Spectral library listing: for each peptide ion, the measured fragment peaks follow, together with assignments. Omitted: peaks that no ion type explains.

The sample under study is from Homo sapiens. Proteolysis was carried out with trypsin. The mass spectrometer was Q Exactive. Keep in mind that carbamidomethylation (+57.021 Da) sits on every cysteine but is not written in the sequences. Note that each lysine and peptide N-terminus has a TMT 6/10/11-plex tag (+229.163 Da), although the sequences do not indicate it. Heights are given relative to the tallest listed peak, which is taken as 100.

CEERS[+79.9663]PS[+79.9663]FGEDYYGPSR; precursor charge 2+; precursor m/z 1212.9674
112.09 14 immonium R-NH3
120.08 11 immonium F
136.07 18 immonium Y
158.09 17 y1-NH3
175.12 79 y1
230.17 100 whole tag
262.15 6 y2
390.20 8 b1
416.23 7 y4
519.24 13 b2
648.29 7 b3
742.35 39 y6
857.37 6 y7
873.40 15 b5-H3PO4
1356.58 10 y12-H3PO4
ID confidence: very likely